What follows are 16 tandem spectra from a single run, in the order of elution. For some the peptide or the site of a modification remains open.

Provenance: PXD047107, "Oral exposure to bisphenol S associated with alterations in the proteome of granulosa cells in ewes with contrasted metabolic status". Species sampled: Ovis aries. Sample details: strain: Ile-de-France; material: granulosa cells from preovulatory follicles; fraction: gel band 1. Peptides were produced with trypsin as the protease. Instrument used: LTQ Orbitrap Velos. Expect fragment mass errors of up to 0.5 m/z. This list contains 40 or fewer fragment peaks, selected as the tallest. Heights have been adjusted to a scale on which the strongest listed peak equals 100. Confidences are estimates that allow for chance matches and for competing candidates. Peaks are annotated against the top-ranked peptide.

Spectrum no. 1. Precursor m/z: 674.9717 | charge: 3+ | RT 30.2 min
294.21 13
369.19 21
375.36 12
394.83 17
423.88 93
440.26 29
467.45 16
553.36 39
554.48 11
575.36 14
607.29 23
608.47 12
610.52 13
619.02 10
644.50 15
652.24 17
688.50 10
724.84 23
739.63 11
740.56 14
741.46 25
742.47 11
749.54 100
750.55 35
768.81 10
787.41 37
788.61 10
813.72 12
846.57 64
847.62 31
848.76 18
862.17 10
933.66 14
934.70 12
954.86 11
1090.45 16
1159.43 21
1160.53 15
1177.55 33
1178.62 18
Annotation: 369.19: y3, 375.36: y7^2+, 423.88: y8^2+, 440.26: y4, 467.45: y9^2+, 553.36: y5, 554.48: y5 M+1, 575.36: b5, 619.02: y11^2+, 652.24: y6, 724.84: y13^2+, 749.54: y7, 750.55: y7 M+1, 768.81: y14^2+, 787.41: b7, 788.61: b7 M+1, 846.57: y8, 847.62: y8 M+1, 933.66: y9, 1090.45: b9, 1159.43: b10-H2O, 1160.53: b10-H2O M+1, 1177.55: b10, 1178.62: b10 M+1
Candidate sequences:
* TPEC[+57.0215]SPDC[+71.0371]ESPPVIAHGR	likely

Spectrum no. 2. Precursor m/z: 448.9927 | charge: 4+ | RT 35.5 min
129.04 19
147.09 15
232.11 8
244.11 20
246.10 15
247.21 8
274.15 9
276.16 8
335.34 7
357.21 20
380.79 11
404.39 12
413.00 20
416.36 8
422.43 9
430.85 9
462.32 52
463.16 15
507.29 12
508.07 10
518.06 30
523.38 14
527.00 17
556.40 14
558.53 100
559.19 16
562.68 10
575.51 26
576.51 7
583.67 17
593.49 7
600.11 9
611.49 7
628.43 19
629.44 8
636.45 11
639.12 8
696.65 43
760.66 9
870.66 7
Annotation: 147.09: y1 or a1, 232.11: y4^2+, 246.10: a2, 274.15: b2, 276.16: y2, 357.21: y3-H2O, 380.79: y7^2+, 462.32: y4, 463.16: y4 M+1, 527.00: y9^2+, 575.51: y5, 576.51: y5 M+1, 583.67: y10^2+, 611.49: b5-NH3, 628.43: b5, 629.44: b5 M+1, 639.12: y11-H2O^2+, 696.65: y12^2+, 760.66: y13^2+ or y7, 870.66: b7
Candidate sequences:
* C[+71.0371]VKPEIEYGKLSVEK	likely

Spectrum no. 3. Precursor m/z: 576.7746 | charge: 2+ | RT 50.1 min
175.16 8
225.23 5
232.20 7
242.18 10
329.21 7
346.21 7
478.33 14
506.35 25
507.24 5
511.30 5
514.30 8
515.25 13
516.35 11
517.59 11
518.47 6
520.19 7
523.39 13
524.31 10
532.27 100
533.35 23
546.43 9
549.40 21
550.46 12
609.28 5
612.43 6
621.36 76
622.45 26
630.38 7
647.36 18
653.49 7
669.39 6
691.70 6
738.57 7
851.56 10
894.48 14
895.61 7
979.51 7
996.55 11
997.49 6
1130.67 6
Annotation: 175.16: y1, 225.23: b2-NH3, 232.20: y2, 242.18: b2, 329.21: y3-NH3, 346.21: y3, 478.33: a4, 506.35: b4, 507.24: b4 M+1, 511.30: y8-H2O^2+, 514.30: y4-H2O, 515.25: y4-NH3, 520.19: y8^2+, 532.27: y4, 533.35: y4 M+1, 621.36: b5, 622.45: b5 M+1, 630.38: y5-NH3, 647.36: y5, 894.48: y7-NH3, 895.61: y7-NH3 M+1
Candidate sequences:
* IQLEDWNGR with a sodium ion in place of a proton (+21.982 Da); the site is not settled	probable

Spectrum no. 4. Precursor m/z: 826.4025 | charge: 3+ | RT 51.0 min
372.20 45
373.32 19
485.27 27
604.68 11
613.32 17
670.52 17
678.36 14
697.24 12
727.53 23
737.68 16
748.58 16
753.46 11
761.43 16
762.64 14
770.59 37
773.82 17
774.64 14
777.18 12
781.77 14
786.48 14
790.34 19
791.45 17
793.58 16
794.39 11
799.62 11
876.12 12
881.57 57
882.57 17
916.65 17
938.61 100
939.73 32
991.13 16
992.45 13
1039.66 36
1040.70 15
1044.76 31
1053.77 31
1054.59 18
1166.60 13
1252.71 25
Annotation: 372.20: y3, 485.27: y4, 613.32: y12^2+ or y5, 670.52: y6, 727.53: y7, 761.43: b14-H2O^2+, 770.59: b14^2+, 876.12: b17^2+, 881.57: y9, 882.57: y9 M+1, 938.61: y10, 939.73: y10 M+1, 1039.66: y11, 1040.70: y11 M+1, 1044.76: b21-H2O^2+, 1053.77: b21^2+, 1252.71: b12
Candidate sequences:
* C[+57.0215]SATGHPTPSLE[+14.0157]WTGGPGGQLPQK	unlikely

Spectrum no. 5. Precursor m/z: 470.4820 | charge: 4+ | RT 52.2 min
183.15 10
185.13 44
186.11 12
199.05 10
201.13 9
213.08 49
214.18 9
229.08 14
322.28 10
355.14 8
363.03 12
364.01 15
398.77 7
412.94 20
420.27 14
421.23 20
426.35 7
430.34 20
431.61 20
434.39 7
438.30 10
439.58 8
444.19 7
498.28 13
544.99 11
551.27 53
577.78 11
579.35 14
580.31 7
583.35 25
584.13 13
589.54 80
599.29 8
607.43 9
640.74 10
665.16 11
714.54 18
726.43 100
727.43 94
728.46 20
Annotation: 201.13: a2, 229.08: b2, 355.14: b4-H2O, 420.27: y3-H2O, 421.23: y3-NH3, 426.35: y6^2+, 438.30: y3, 444.19: a5, 551.27: y4, 589.54: y14^3+, 665.16: b11^2+
Candidate sequences:
* LDGSVDFKKNWIQYK plus a calcium ion in place of two protons (+37.947 Da), site not determined	possible

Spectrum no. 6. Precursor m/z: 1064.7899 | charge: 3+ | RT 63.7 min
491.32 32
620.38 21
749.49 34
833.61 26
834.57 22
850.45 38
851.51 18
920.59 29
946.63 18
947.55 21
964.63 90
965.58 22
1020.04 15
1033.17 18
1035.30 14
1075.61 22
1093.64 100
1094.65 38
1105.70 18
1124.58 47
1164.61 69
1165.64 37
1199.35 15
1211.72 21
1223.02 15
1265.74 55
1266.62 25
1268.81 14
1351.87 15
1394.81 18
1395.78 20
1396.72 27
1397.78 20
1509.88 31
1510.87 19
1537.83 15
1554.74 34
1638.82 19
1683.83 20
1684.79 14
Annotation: 491.32: y4, 620.38: y5, 749.49: y6, 833.61: b6 or y14-H2O^2+, 850.45: y7, 851.51: y7 M+1, 920.59: b7, 946.63: y8-H2O, 947.55: y8-NH3, 964.63: y8 or b17^2+, 1035.30: y19^2+, 1075.61: y9-H2O, 1093.64: y9, 1094.65: y9 M+1, 1124.58: b9, 1164.61: y10, 1165.64: y10 M+1, 1211.72: b10, 1265.74: y11, 1266.62: y11 M+1, 1268.81: b11, 1351.87: b24^2+, 1394.81: y12, 1396.72: b13, 1397.78: b13 M+1, 1509.88: b14, 1510.87: b14 M+1, 1554.74: y13, 1638.82: b15, 1683.83: y14, 1684.79: y14 M+1
Candidate sequences:
* TKC[+57.0215]D[+14.0157]QWSGFSGGAIEC[+57.0215]ETAENTEEC[+57.0215]IAK	possible
* TK[+14.0157]C[+57.0215]DQWSGFSGGAIEC[+57.0215]ETAENTEEC[+57.0215]IAK	possible
These differ only in where the modification sits.

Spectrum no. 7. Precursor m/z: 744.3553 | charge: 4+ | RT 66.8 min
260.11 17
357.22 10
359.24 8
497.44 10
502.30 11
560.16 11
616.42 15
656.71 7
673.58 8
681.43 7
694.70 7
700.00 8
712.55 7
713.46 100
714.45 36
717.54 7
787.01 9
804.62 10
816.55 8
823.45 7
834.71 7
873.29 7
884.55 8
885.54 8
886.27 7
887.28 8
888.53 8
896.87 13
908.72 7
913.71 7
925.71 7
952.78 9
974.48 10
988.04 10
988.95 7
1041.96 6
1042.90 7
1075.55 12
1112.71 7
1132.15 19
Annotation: 357.22: y6^2+, 359.24: b3, 502.30: y4, 616.42: y5, 713.46: y6, 714.45: y6 M+1, 787.01: b15^2+, 887.28: b17^2+, 896.87: y25^3+, 974.48: b10
Candidate sequences:
* C[+71.0371]LAEGSGDVAFVKHSTVFDNLPNPDDR	unlikely

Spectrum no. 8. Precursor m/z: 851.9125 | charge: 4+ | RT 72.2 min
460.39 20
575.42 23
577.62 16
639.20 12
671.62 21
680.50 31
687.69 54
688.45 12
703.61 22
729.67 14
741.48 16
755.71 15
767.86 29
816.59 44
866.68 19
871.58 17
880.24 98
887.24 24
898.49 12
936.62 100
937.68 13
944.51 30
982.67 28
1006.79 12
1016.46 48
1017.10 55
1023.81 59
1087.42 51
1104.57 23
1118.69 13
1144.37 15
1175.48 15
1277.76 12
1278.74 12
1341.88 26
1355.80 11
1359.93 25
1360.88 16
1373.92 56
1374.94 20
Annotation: 460.39: y4, 575.42: y5, 639.20: y11^2+ or b12^2+, 687.69: y12^2+ or b13^2+, 703.61: y6, 816.59: y7, 880.24: b17^2+, 936.62: b18^2+, 944.51: y8 or b26^3+, 982.67: b27^3+, 1118.69: y9, 1144.37: b22^2+, 1175.48: y10, 1277.76: b12, 1355.80: y12-H2O, 1373.92: y12, 1374.94: y12 M+1
Candidate sequences:
* KPPDADGC[+57.0215]LHADPDLGVLC[+57.0215]PTGC[+71.0371]QLQDTLVK	unlikely

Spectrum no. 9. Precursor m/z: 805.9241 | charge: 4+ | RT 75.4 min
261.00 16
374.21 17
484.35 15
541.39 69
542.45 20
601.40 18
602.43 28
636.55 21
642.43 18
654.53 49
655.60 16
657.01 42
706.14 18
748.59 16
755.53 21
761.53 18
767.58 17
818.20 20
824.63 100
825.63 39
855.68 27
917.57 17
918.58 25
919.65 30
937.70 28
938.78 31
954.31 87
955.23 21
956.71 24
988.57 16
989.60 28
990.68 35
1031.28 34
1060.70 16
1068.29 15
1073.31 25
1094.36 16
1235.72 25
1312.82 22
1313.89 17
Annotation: 261.00: b4^2+, 484.35: y4, 541.39: y5, 542.45: y5 M+1, 602.43: y11^2+, 636.55: y6-H2O or y17^3+, 654.53: y6, 655.60: y6 M+1, 657.01: b11^2+, 748.59: y13^2+, 755.53: y20^3+ or b19-H2O^3+, 761.53: b19^3+, 767.58: y7, 818.20: b21^3+, 824.63: y8, 825.63: y8 M+1, 919.65: y9-H2O, 937.70: y9, 954.31: y17^2+, 1031.28: y27^3+, 1068.29: y19^2+, 1073.31: b18^2+, 1312.82: b11, 1313.89: b11 M+1
Candidate sequences:
* KYLDSTFTKLDPQGEYEEHLGILGPVIR as its M+2 isotope	confident
Elemental formula: C147H228N36O45; Matched intensity: 69%; Bond coverage: 13 of 27

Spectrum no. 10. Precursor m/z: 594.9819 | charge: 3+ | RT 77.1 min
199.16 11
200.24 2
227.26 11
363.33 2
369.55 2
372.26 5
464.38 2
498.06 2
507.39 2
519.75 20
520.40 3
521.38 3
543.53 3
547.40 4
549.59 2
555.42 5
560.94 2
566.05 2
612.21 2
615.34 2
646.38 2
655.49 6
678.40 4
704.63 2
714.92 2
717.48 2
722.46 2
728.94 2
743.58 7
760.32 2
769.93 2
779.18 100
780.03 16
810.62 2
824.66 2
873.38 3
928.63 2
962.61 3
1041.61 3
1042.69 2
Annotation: none
Candidate sequences: unknown

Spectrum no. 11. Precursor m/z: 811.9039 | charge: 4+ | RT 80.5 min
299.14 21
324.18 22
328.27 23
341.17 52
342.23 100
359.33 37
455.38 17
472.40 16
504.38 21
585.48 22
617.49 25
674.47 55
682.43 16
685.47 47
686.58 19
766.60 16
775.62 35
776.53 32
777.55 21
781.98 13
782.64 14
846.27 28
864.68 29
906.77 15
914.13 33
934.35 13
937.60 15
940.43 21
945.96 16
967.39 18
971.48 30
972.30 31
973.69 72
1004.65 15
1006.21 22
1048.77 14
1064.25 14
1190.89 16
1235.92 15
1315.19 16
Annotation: 328.27: b3, 504.38: y4, 617.49: y5, 674.47: y6, 775.62: y7, 864.68: y17^2+, 906.77: y27^3+, 914.13: y18^2+, 940.43: y28^3+, 945.96: b18^2+, 971.48: y19^2+, 1006.21: y30^3+, 1048.77: b10, 1235.92: b25^2+
Candidate sequences:
* DLVVTQVVHGAALDVDEEGTEGAAATGISIER + a sodium ion in place of a proton (+21.982 Da) (site open)	possible

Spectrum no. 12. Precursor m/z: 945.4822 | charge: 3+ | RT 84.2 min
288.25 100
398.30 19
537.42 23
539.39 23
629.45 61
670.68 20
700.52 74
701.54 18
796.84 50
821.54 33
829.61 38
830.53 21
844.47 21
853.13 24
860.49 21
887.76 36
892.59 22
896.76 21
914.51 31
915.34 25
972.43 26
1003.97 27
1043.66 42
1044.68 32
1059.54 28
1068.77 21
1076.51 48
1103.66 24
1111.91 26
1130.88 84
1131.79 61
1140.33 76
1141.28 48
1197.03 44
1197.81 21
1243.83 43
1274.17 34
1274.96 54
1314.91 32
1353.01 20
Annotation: none
Candidate sequences: unknown

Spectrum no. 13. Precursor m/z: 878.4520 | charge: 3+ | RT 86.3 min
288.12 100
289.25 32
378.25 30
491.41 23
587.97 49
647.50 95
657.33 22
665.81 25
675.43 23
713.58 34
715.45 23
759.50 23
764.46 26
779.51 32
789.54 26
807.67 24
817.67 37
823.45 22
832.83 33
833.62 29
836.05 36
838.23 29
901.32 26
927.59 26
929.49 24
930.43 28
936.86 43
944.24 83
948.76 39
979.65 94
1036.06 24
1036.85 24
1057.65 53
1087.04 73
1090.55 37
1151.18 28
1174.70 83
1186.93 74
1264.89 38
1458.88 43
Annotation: 587.97: b11^2+, 665.81: y11^2+, 675.43: b6, 779.51: y13^2+, 836.05: y14^2+, 930.43: y7, 944.24: y16^2+, 979.65: y17^2+, 1036.06: y18^2+, 1057.65: b10-H2O, 1087.04: y19^2+, 1151.18: y20^2+, 1174.70: y9 or b11, 1186.93: y21^2+, 1458.88: y12 or b14
Candidate sequences:
* LFAETLAESLVQGVPFQQHQFDK as its M+1 isotope	confident
Elemental formula: C121H182N30O36; Matched intensity: 46%; Bond coverage: 11 of 22

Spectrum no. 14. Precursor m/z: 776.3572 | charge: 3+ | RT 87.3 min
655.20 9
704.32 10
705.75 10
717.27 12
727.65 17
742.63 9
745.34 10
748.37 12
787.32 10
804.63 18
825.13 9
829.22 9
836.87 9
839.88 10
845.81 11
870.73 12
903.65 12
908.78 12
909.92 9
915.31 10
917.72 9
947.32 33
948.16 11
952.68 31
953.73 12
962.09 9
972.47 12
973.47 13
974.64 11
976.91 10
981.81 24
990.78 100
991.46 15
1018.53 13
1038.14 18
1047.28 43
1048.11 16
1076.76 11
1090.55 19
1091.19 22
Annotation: 705.75: b12^2+, 804.63: y7, 870.73: b15^2+, 903.65: y15^2+, 917.72: y8, 947.32: y16^2+, 952.68: b8, 953.73: b8 M+1, 990.78: y17^2+, 1018.53: y9, 1047.28: y18^2+, 1090.55: y19^2+
Candidate sequences:
* FSISSDYNLEDTLSELSIQK + a calcium ion in place of two protons (+37.947 Da) (site open)	probable

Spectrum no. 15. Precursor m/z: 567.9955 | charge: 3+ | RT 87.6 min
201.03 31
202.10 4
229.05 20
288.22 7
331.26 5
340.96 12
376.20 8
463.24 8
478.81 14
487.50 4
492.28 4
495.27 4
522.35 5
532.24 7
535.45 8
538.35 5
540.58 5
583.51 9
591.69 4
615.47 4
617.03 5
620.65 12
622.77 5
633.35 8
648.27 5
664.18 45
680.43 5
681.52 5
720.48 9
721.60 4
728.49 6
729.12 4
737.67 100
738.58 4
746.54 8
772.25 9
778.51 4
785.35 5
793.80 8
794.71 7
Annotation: 201.03: a2, 229.05: b2, 376.20: b3, 463.24: b4, 478.81: y8^2+, 535.45: y9^2+, 620.65: y11^2+, 633.35: b6, 664.18: y12^2+, 737.67: y13^2+, 746.54: b7, 778.51: b14^2+, 793.80: y14^2+
Candidate sequences:
* DLFSGLIGPLIVC[+71.0371]RK	likely

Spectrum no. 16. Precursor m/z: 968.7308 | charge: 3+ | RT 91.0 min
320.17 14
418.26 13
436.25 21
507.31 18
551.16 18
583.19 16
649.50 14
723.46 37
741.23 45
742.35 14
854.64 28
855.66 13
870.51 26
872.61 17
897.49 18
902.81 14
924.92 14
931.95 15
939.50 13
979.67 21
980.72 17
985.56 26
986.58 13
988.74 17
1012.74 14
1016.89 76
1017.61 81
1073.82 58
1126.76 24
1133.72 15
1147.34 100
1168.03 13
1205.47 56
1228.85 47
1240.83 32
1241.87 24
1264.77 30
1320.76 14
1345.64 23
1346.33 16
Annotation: 418.26: y4-H2O, 436.25: y4, 551.16: y5, 723.46: y7, 854.64: b7-H2O, 855.66: b7-H2O M+1, 870.51: y8, 872.61: b7, 979.67: y19-H2O^2+, 985.56: y9, 988.74: y19^2+, 1016.89: y20^2+, 1073.82: y21^2+, 1147.34: y22^2+, 1205.47: y11, 1228.85: y23^2+, 1320.76: y12, 1345.64: y25^2+
Candidate sequences:
* LTYAYFIGGDAGDAFDGYDFGDDSSDK with a sodium ion in place of a proton (+21.982 Da); the site is not settled	probable